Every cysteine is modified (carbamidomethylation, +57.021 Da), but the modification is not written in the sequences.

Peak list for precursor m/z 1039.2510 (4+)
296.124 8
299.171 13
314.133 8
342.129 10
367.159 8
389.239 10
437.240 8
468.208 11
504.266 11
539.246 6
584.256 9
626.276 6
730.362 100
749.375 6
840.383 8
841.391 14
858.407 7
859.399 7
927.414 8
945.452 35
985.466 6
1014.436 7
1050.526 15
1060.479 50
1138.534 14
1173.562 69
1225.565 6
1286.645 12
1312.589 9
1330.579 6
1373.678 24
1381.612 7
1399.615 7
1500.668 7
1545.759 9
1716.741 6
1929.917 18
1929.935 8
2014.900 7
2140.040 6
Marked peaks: y3 +LEK (389.239) | y4 +D (504.266) | y6 +PE (730.362) | y8 +SQ (945.452) | y9 +D (1060.479) | y10 +L (1173.562) | y11 +I (1286.645) | y12 +S (1373.678) | y14 +TA (1545.759) | y18 (1929.935) | y20 +PL (2140.040) | b3 +ALN (299.171) | b11 (1138.534) | b12 +S (1225.565) | b13 +S (1312.589) | b14 +S (1399.615) | b15 +T (1500.668) | b20 (2014.900) | y7-NH3 (841.391) | b14-H2O (1381.612) | internal PES-H2O (296.124) | internal PES (314.133) | internal PED (342.129) | internal EPLP (437.240) | internal PEDLE (584.256)
ID: ALNPPKTDDADSSSTQSGLEPLPESATASILDSQPEDLEK
Assignment confidence: probable, 90%
PTMs: none | Monoisotopic mass: 4152.9710 Da | Mass error: +0.9 ppm | Matched intensity: 79% | Cleavages seen: 17 of 39 | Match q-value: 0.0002 | Source protein: UDP-N-acetylglucosamine diphosphorylase (BJF96_g807, A0A2J8F5S4) | Residues: 74-113 | Taxon: Verticillium dahliae | Order not shown by the fragments: A1-N3, P4-D11, Q16-E20, P21-L22, P23-A26, T27-A28, S33-Q34, P35-E36, L38-K40

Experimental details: The sample was taken from Verticillium dahliae JR2. Mycelium grown 5 days in potato dextrose medium; protein extraction, GFP-Trap agarose pull-down, chloroform-methanol extraction, trypsin digest with RapiGest, StageTip cleanup; nanoLC-MS/MS on Q Exactive HF (HCD), MaxQuant/Perseus label-free analysis. The proteins had been digested by trypsin. Instrument | Q Exactive HF. Note that fragments of known charge are reported as if singly charged.